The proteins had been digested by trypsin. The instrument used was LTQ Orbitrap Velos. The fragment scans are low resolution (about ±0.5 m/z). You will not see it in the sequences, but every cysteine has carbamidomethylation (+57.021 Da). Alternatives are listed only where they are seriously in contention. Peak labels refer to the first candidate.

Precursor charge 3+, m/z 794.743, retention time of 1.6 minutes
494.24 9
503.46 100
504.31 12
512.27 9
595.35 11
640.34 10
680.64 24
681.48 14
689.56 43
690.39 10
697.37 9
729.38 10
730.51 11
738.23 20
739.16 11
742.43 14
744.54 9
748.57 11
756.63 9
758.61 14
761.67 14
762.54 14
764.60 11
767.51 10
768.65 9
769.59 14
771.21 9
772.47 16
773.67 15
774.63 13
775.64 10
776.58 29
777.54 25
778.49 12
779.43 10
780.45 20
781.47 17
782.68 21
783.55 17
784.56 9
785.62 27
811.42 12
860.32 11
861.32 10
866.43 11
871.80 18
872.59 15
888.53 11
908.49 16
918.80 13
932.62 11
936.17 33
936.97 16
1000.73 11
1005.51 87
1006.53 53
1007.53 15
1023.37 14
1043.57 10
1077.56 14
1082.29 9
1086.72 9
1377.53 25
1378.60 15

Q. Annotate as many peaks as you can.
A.
m/z 811.42: y7
m/z 908.49: y8
m/z 1005.51: y9
m/z 503.46: y9^2+
m/z 936.17: y16^2+
m/z 1000.73: y17^2+
m/z 512.27: b5
m/z 640.34: b6
m/z 860.32: b8
m/z 1023.37: b9
m/z 1377.53: b12
m/z 689.56: b12^2+
m/z 697.37: b7 or y6-NH3
m/z 1006.53: y9 iso1
m/z 1378.60: b12 iso1

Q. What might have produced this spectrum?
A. {"[Gln->pyro-Glu]-QALSEQGYYLQLPPPPEDLLK": 0.99}

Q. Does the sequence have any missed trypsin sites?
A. Count: 0.

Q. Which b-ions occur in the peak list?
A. b5, b6, b8, b9 and b12.